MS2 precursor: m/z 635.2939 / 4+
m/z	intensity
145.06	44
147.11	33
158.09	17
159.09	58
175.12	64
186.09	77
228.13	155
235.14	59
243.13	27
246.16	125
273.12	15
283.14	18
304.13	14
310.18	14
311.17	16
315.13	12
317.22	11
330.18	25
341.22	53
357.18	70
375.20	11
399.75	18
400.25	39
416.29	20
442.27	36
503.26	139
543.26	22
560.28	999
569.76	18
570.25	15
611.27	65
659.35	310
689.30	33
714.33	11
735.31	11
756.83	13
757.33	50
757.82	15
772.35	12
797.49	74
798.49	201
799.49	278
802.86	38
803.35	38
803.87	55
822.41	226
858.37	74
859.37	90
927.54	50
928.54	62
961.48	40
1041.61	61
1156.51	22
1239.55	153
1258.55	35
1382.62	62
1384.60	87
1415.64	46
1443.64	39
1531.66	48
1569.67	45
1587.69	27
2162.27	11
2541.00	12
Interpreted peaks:
175.12  y1 +R
246.16  y2 +A
375.20  y3 +E
503.26  y5 +GA
560.28  y6 +G
659.35  y7 +V
330.18  y7^2
822.41  y8 +Y
1258.55  b11
1531.66  b13 +WS
158.09  y1-NH3
543.26  y6-NH3
570.25  b10-H2O^2
757.33  b13-H2O^2
757.82  b13-NH3^2
145.06  internal SG
186.09  internal NA
273.12  internal SGQ
315.13  internal GGAE
159.09  W immonium
Top hit: [Formyl]-NNYRNAHSATTWSGQYVGGAEAR (prob. 30%); or anything else (prob. 70%)

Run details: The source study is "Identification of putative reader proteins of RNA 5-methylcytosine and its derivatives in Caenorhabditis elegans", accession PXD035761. The sample was taken from Caenorhabditis elegans. Sample details: material: whole worm lysate, RNA bait pulldown; time: gravid adult; medium: NGM plates with E. coli HB101. Peptides were produced with trypsin as the protease. Instrument of acquisition: Q Exactive. Fragment peaks have been charge-reduced to 1+ wherever their charge could be determined.